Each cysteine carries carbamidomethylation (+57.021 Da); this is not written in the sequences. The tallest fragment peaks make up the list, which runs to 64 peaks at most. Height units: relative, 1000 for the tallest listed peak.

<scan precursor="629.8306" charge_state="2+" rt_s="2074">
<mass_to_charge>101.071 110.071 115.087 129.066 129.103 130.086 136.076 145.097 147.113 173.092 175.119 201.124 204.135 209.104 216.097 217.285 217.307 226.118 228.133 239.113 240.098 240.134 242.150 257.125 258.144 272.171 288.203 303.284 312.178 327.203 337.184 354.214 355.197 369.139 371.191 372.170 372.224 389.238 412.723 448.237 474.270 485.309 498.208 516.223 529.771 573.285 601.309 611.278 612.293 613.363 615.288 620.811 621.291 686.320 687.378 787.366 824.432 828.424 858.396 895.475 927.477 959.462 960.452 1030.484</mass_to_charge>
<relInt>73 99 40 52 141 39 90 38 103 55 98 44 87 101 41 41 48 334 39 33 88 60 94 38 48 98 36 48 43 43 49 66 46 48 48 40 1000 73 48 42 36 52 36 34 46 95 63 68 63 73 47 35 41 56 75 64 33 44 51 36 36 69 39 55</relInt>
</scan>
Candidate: ISYAHNVAAQGK (prob. 99%)
Mods: none | Mass error: +0.0 ppm | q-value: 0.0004 | Source protein: Rab GDP dissociation inhibitor alpha (GDI1, P31150) | Termini: one end was not made by the enzyme
Fragment matches:
147.11  y(1)+
204.14  y(2)+
474.27  y(5)+
687.38  y(7)+
824.43  y(8)+
412.72  y(8)++
895.48  y(9)+
448.24  y(9)++
529.77  y(10)++
573.29  y(11)++
201.12  b(2)+
686.32  b(6)+
927.48  b(9)+
129.10  y(1)-H2O+
130.09  y(1)-NH3+
101.07  imm(Q)
110.07  imm(H)
136.08  imm(Y)

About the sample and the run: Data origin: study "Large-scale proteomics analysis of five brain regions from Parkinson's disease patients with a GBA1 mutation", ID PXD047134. Derived from Homo sapiens. Tissue lysed in 5% SDS, S-Trap digestion with trypsin, nanoUPLC C18 (T3 HSS) 150 min gradient, Q Exactive HFX, data-dependent acquisition Top20. The protease used was trypsin. Fragmented using HCD.